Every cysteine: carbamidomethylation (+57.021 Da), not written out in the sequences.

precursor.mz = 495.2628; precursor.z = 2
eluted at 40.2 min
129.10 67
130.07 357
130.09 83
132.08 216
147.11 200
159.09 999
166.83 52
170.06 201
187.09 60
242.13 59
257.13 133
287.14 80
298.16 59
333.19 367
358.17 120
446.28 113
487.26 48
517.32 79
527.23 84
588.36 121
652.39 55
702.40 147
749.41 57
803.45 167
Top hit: WTNAAIWK
Match probability: 99%
Modified residues: none | Theoretical neutral mass: 988.5131 Da | Explained intensity: 70% | Protein: SPARC (LOC113493345, A0A7E5VFQ8) | Position in protein: 234-241 | Protein's organism: Trichoplusia ni | Measured neutral mass: 988.511 Da
Peak identities: 129.10 y1-H2O+, 130.09 y1-NH3+, 147.11 y1+, 159.09 imm. W, 257.13 int NAA, 287.14 int TNA, 333.19 y2+, 358.17 int TNAA, 446.28 y3+, 517.32 y4+, 527.23 b5-NH3+, 588.36 y5+, 702.40 y6+, 803.45 y7+

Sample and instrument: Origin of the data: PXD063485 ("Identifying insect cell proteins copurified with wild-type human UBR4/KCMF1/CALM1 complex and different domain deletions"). Sample organism: Trichoplusia ni. Complexes overexpressed in High Five cells, purified by HisTrap and size-exclusion chromatography; in-solution urea denaturation, DTT/IAA, digestion with trypsin, LysC or AspN (semi-specific N-terminal search); Orbitrap Exploris 480. Sample conditions: strain: High Five cells; material: purified recombinant human UBR4/KCMF1/CALM1 complex with copurified insect proteins; extract: HisTrap affinity and size-exclusion purification. Digestion protease: trypsin. The instrument was Orbitrap Exploris 480, and the fragmentation method was HCD.